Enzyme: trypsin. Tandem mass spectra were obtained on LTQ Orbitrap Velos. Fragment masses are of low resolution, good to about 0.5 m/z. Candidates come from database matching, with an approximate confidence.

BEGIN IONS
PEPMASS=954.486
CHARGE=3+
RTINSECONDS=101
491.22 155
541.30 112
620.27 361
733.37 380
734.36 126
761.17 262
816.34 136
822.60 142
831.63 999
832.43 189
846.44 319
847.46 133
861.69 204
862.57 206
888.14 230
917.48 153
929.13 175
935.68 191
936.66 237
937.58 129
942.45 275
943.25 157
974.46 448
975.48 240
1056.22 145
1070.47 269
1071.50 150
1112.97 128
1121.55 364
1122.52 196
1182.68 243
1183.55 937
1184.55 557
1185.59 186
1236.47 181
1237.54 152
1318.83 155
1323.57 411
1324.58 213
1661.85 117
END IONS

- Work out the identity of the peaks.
  - y4, 491.22
- y5 +E, 620.27
- y6 +L, 733.37
- y7 +L, 846.44
- y8 +A, 917.48
- y9 +G, 974.46
- y10 +F, 1121.55
- y11 +D, 1236.47
- y12 +S, 1323.57
- y15 +PQL, 1661.85
- y15++, 831.63
- y16++ +L, 888.14
- y23++, 1318.83
- y15-H2O++, 822.60
- b9-NH3, 1070.47
- b10-H2O, 1182.68
- b10-NH3, 1183.55
- b16-H2O++, 935.68
- b19-H2O++, 1056.22
- y6 isotope, 734.36
- y7 isotope, 847.46
- y9 isotope, 975.48
- b9-NH3 isotope, 1071.50
- y10 isotope, 1122.52
- b10-NH3 isotope, 1184.55
- y11 isotope, 1237.54
- y12 isotope, 1324.58

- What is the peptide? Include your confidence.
    QPNFTEKLELPQLSDFGALLEEQSK, 85%
  QPNFTEKLELPSLQDFGALLEEQSK, 15%
The evidence is split between these peptides.

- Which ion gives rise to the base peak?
  mz=831.63; ion=y15++; description=the last 15 residues (PQLSDFGALLEEQSK), charge 2+

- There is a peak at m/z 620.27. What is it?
  What appears at m/z 620.27 is y5, namely the last 5 residues (EEQSK), charge 1+.

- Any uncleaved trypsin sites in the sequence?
  1 (after K7).